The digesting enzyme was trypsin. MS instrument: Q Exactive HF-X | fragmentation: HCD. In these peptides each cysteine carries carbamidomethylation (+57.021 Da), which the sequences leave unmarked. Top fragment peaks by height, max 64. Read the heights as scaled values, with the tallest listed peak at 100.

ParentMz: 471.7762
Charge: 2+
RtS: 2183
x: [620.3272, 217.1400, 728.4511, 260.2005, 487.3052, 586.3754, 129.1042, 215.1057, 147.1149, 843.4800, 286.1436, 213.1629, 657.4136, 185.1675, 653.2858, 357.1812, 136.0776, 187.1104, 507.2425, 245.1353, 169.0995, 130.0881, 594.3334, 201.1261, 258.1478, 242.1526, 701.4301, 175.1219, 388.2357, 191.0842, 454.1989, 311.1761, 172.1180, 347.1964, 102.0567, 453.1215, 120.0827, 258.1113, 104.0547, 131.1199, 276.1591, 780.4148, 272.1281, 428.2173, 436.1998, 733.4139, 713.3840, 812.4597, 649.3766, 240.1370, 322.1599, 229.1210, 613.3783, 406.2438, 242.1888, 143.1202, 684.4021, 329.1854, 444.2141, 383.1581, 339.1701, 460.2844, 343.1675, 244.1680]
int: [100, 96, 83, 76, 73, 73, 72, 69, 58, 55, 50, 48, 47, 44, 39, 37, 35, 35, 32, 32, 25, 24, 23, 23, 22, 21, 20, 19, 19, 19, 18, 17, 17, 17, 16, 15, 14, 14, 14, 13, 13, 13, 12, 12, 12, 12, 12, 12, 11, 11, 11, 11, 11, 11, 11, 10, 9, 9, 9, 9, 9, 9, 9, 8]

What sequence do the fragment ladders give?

At charge 2+, a precursor m/z of 471.7762 gives a neutral mass of 941.538 Da.

y ladder, starting at 19.018 for water plus a proton, read from the C-terminus:
y1 175.1219: +156.1041 = R
y3 388.2357: +213.1138 = a gap that could be G + R, or N + V
y4 487.3052: +99.0695 = V
y5 586.3754: +99.0702 = V
y6 657.4136: +71.0382 = A
y7 728.4511: +71.0375 = A
y8 843.4800: +115.0289 = D
Last y ion to MH+: 99.07 = V

Reading from the N-terminal end, the b series starts at a proton (1.007):
b2 215.1057: +214.0984 = a gap that could be D + V
b3 286.1436: +71.0379 = A
b4 357.1812: +71.0376 = A

Partial sequence: VDAAVV<gap 213.1138>R.

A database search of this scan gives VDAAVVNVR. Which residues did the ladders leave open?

NV weighs 213.111, for the gap of 213.1138.
Peptide mass: 941.529 Da (calculated).

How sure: fairly high
Fragment annotation: 175.1219 = y(1) | 388.2357 = y(3) | 487.3052 = y(4) | 586.3754 = y(5) | 657.4136 = y(6) | 728.4511 = y(7) | 843.4800 = y(8) | 215.1057 = b(2) | 286.1436 = b(3) | 357.1812 = b(4) | 339.1701 = b(4)-H2O | 187.1104 = a(2) | 258.1478 = a(3) | 329.1854 = a(4) | 242.1526 = int AAV | 258.1113 = int DAA